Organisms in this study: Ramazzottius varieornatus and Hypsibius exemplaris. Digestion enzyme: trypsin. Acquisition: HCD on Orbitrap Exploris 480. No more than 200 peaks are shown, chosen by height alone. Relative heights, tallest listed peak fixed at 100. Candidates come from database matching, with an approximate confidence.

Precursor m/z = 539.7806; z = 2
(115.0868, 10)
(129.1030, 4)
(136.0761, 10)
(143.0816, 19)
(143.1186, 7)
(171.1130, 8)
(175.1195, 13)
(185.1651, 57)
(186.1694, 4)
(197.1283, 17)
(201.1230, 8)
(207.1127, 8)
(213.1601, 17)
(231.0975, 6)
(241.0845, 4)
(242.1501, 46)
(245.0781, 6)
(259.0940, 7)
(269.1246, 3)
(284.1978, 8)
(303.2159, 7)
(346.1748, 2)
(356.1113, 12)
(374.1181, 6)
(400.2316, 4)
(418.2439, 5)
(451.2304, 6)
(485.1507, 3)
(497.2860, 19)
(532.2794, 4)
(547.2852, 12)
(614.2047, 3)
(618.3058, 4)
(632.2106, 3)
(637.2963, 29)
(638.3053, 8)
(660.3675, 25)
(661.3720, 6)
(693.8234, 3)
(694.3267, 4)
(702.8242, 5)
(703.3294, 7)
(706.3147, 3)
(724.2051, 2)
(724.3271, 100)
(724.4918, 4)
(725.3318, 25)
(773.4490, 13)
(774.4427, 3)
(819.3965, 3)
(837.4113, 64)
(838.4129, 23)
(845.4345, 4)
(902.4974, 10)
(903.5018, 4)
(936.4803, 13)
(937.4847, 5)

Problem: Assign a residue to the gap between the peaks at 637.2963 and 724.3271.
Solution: Between the peaks lies a gap of 87.0308, matching serine (S), for which the residue mass is 87.0320.

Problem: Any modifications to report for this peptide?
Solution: Modifications to report: none.

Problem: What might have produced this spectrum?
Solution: AAVLSGEFER (prob. 0.99)

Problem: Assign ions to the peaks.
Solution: y1 175.12; y3 451.23; y5 637.30; y6 724.33; y7 837.41; y8 936.48; b2 143.08; b3 242.15; y6-18 706.31; y7-18 819.40; a2 115.09; int(AV-28) 143.12; int(AV) 171.11; int(LS) 201.12; int(AVL) 284.20; y5 13C 638.31; y6 13C 725.33; y7 13C 838.41; y8 13C 937.48
Likely co-fragmented peptide: LVEEDEEILEDRK [z=3] - b2 213.16; y2 303.22; y3 418.24; y4 547.29; y5 660.37; y6 773.45; y7 902.50